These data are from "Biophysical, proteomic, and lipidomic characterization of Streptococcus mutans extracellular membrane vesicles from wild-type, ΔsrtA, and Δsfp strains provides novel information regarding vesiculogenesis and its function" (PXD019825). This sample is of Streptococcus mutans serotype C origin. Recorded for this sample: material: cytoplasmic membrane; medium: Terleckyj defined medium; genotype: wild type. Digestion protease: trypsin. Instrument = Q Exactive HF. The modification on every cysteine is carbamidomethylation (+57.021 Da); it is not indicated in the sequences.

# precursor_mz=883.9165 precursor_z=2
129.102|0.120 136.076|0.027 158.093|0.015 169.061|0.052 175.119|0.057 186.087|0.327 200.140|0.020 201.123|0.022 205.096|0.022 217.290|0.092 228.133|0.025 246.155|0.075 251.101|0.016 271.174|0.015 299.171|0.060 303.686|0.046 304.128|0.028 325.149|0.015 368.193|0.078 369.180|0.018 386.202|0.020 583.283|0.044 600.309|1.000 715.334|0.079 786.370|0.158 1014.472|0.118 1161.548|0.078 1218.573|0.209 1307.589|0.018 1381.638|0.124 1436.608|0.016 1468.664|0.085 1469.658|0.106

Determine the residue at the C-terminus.
Arginine, symbol R.

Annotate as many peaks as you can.
Imm-Y 136.076
a2 158.093
b2-17 169.061
y1 175.119
b2 186.087
internal-NI-28 200.140
internal-IS 201.123
internal-GF 205.096
internal-NI 228.133
y2 246.155
internal-SY 251.101
a3 271.174
b3 299.171
b4-18 368.193
b4 386.202
y5-17 583.283
y5 600.309
y6 715.334
y7 786.370
y10 1161.548
y11 1218.573
y12 1381.638
y13 1468.664
y13 13C 1469.658

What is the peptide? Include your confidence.
ANISYGFEVADPQEAR
Match confidence: 99%

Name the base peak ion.
The identity of the m/z 600.309 peak is y5: the last 5 residues (PQEAR), charge 1+.

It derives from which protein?
YbhB/YbcL family Raf kinase inhibitor-like protein (IGS65_000370, A0AAX1K3B4), residues 76 to 91.

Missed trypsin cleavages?
No site was missed.

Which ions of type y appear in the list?
y1, y2, y5, y6, y7, y10, y11, y12 and y13.